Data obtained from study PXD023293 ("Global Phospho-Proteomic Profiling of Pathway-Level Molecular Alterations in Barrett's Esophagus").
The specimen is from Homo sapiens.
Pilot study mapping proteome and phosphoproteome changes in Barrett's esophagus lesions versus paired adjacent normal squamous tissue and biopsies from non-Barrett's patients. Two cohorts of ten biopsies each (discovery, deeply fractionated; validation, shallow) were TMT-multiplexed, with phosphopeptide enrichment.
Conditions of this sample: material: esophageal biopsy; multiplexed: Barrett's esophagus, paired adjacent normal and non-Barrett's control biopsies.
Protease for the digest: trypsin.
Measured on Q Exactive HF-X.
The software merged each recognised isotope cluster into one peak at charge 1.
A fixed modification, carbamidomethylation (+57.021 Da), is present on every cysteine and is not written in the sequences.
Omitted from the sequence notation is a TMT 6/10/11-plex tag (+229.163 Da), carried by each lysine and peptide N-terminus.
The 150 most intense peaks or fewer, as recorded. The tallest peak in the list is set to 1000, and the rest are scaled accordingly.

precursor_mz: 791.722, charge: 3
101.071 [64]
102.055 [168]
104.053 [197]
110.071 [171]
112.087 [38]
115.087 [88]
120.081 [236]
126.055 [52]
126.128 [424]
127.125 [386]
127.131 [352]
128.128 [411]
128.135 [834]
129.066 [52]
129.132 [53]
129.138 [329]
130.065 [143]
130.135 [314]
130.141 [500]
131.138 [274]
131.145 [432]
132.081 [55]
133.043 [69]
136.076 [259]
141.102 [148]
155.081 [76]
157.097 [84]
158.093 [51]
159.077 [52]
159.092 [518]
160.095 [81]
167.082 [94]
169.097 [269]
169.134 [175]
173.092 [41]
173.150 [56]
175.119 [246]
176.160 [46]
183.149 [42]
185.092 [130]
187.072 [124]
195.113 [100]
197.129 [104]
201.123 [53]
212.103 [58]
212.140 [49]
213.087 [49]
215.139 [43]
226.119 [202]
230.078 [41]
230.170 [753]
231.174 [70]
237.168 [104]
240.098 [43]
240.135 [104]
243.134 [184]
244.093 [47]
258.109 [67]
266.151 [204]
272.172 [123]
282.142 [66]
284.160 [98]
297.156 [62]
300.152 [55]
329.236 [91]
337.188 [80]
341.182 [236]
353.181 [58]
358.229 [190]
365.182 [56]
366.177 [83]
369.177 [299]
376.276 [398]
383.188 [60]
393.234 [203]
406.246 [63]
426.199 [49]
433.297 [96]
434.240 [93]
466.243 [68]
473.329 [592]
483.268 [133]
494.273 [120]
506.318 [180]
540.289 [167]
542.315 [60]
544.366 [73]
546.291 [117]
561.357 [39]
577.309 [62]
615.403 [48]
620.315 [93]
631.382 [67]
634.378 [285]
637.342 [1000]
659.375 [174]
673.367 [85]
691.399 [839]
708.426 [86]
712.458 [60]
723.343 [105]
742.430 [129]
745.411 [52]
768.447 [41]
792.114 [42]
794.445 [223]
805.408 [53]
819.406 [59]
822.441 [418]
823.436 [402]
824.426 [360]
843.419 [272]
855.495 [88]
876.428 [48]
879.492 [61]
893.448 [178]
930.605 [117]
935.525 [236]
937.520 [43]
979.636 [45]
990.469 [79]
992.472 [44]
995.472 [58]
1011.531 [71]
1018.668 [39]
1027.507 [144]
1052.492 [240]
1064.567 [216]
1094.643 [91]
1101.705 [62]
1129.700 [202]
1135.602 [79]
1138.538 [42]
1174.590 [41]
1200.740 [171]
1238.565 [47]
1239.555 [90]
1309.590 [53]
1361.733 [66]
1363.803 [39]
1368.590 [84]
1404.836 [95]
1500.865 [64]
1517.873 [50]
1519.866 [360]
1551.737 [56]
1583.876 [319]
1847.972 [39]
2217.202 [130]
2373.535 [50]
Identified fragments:
175.12: y1
272.17: y2
483.27: y5
540.29: y6
637.34: y7
995.47: y10
1052.49: y11
1238.57: y13
1309.59: y14
393.23: b1
506.32: b2
634.38: b3
691.40: b4
822.44: b5
935.53: b6
1064.57: b7
1135.60: b8
158.09: y1-NH3
466.24: y5-NH3
620.32: y7-NH3
805.41: b5-NH3
794.45: a5
212.10: int. GPG
230.08: int. GGD
240.10: int. EAG-H2O
244.09: int. GEG
258.11: int. EAG
366.18: int. PGPGG
101.07: imm(Q)
102.06: imm(E)
104.05: imm(M)
112.09: imm(R-NH3)
136.08: imm(Y)
159.09: imm(W)
230.17: tag ion
126.13: reporter
127.13: reporter
127.13: reporter
128.13: reporter
128.14: reporter
129.13: reporter
129.14: reporter
130.14: reporter
130.14: reporter
131.14: reporter
131.15: reporter
160.10: imm(W) M+1
231.17: tag ion M+1
Candidate peptides:
1. YLQGMLEAGEGGDWPGPGGPR (very high)
PTMs: only the fixed ones
Elemental formula: C102[13C]4H158N27[15N]O32S
Calculated mass: 2372.1422 Da
Protein: PDZ and LIM domain protein 4 (PDLIM4, P50479)
Protein positions: 213-233
Residues whose order the peaks leave open: G9-E10, G12-W14, P17-G19